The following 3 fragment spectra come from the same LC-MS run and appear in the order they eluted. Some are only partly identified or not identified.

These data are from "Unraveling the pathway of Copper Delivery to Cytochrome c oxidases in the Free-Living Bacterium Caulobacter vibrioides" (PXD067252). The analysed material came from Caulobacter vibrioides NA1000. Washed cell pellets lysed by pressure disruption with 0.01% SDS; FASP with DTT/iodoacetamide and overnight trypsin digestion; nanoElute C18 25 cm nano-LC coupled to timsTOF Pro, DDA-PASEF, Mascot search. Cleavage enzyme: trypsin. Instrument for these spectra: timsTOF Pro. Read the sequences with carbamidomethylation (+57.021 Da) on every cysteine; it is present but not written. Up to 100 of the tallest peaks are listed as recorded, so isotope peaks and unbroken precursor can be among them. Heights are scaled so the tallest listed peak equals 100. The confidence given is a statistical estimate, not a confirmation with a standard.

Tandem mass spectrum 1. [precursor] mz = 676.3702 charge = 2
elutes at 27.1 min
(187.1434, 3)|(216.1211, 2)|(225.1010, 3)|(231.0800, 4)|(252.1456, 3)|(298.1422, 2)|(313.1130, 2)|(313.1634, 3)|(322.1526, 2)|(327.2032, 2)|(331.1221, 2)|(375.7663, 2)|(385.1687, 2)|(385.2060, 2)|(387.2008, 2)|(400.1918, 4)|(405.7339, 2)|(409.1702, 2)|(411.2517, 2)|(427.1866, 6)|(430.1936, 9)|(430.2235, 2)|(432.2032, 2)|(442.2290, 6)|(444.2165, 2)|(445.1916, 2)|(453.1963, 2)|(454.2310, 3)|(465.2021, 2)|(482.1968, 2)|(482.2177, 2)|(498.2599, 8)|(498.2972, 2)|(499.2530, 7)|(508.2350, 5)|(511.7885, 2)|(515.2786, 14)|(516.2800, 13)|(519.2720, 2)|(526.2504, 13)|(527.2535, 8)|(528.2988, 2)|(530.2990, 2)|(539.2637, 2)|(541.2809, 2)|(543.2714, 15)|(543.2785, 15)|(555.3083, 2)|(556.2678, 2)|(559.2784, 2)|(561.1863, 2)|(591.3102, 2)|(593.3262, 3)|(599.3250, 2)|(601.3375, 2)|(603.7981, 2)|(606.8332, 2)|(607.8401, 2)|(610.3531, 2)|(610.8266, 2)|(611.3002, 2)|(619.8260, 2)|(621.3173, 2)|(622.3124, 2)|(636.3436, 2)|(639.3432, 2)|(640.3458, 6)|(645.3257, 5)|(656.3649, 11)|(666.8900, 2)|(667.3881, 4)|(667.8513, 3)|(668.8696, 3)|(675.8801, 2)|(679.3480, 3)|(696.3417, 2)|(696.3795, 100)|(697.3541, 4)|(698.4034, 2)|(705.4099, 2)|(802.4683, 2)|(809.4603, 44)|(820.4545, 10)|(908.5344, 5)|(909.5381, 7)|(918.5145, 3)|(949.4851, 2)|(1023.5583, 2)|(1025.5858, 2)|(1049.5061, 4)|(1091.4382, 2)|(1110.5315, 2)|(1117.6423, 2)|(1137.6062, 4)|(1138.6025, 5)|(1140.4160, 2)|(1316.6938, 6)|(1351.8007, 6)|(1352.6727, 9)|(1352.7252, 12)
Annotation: 411.2517 is y3; 599.3250 is y5; 696.3795 is y6; 809.4603 is y7; 908.5344 is y8; 511.7885 is y9++; 1137.6062 is y10; 619.8260 is y11++; 444.2165 is b4; 543.2785 is b5; 656.3649 is b6; 679.3480 is y6-NH3; 610.8266 is y11-H2O++; 427.1866 is b4-NH3; 526.2504 is b5-NH3; 639.3432 is b6-NH3; 1023.5583 is b10-NH3; 187.1434 is a2; 667.8513 is precursor-NH3++; 327.2032 is internal NVL; 385.2060 is internal PSTV; 430.1936 is internal TN(deam)NV; 442.2290 is internal N(deam)NVL; 527.2535 is b5-NH3 13C; 1138.6025 is y10 13C
Top candidate: LTN(deam)NVLPSTVHR (prob. 65%); else LTNN(deam)VLPSTVHR (prob. 35%)
The fragments leave the site open.

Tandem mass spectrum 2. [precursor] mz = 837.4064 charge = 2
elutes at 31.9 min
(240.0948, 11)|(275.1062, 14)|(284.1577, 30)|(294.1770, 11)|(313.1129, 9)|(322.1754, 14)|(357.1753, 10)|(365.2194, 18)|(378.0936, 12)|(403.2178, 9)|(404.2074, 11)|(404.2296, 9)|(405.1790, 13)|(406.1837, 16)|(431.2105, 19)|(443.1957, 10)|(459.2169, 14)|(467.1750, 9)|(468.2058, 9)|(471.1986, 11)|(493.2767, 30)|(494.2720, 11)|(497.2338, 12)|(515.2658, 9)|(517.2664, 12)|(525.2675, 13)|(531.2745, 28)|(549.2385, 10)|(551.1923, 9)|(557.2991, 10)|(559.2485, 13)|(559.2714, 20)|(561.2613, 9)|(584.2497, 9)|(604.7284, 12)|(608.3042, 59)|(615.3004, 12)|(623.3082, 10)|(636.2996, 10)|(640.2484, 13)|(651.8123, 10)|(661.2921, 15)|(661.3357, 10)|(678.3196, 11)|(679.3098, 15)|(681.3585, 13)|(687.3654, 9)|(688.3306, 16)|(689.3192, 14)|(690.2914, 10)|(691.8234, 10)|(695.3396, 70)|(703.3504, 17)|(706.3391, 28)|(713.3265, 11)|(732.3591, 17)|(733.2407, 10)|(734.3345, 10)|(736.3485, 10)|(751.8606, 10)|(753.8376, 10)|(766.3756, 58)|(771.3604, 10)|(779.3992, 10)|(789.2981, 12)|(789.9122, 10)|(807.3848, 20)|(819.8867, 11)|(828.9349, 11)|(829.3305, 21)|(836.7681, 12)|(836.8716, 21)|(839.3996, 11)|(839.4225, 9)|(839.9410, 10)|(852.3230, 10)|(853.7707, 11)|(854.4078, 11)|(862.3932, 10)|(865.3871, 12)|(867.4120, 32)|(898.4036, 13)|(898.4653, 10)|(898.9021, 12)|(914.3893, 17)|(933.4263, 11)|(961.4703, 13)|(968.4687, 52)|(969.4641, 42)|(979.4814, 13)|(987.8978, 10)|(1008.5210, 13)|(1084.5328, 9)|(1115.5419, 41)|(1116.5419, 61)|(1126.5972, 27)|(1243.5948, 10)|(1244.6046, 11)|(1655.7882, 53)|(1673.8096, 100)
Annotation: 294.1770 is y2; 365.2194 is y3; 493.2767 is y4; 608.3042 is y5; 695.3396 is y6; 766.3756 is y7; 867.4120 is y8; 968.4687 is y9; 1115.5419 is y10; 1243.5948 is y11; 736.3485 is y13++; 431.2105 is b4; 559.2714 is b5; 706.3391 is b6; 807.3848 is b7; 979.4814 is b9; 678.3196 is y6-NH3; 284.1577 is b3-H2O; 688.3306 is b6-H2O; 689.3192 is b6-NH3; 961.4703 is b9-H2O; 403.2178 is a4; 531.2745 is a5; 1673.8096 is precursor; 357.1753 is internal VEQ; 405.1790 is internal EQF; 969.4641 is y9 13C; 1244.6046 is y11 13C
Top candidate: TTVEQFTTASN(deam)QAFK (prob. 90%); else TTVEQFTTASNQ(deam)AFK (prob. 10%)
The fragments leave the site open.
Modifications: deamidation on N11; Calculated monoisotopic mass: 1672.7944 Da; Share of listed intensity explained: 46%

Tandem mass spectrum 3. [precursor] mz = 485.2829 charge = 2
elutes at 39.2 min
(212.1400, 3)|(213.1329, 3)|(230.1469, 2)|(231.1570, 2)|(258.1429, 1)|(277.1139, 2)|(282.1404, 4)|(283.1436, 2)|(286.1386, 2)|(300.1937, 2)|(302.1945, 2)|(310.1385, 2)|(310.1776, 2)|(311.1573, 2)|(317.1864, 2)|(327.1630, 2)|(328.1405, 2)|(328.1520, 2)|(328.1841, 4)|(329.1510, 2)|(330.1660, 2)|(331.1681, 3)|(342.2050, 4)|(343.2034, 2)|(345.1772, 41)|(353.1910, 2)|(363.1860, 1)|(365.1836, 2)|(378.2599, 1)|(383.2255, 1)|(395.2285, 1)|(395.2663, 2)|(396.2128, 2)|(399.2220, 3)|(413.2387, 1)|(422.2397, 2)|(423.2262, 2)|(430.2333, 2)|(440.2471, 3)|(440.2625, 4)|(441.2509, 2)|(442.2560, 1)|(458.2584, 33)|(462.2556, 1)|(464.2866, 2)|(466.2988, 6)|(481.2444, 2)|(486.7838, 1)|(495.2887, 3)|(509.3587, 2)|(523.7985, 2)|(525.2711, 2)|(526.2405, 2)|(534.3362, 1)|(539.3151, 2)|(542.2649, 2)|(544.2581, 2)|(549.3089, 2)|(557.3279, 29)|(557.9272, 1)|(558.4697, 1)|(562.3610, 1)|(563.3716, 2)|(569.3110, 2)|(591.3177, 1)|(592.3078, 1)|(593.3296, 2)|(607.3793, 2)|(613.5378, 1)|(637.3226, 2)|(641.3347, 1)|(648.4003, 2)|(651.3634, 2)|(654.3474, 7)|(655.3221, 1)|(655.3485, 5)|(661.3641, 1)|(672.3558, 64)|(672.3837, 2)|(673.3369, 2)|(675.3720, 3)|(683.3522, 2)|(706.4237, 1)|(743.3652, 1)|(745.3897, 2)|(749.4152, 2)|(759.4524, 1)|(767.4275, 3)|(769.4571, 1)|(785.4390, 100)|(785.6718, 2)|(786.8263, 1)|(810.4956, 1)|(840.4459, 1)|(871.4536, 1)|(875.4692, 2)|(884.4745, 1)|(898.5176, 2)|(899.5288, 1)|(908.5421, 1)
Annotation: 230.1469 is y2; 345.1772 is y3; 458.2584 is y4; 557.3279 is y5; 672.3558 is y6; 785.4390 is y7; 898.5176 is y8; 413.2387 is b4; 212.1400 is y2-H2O; 327.1630 is y3-H2O; 328.1520 is y3-NH3; 440.2471 is y4-H2O; 539.3151 is y5-H2O; 654.3474 is y6-H2O; 655.3221 is y6-NH3; 767.4275 is y7-H2O; 395.2285 is b4-H2O; 607.3793 is b6-H2O; 328.1841 is internal LDV; 441.2509 is y4-H2O 13C; 655.3485 is y6-H2O 13C; 899.5288 is y8 13C
Top candidate: ALLDVLDT(-h2o)K (prob. 85%); else ALLDVLD(-h2o)TK (prob. 5%)
The fragments leave the site open.
Modifications: dehydration on T8; Calculated monoisotopic mass: 968.5542 Da; Share of listed intensity explained: 69%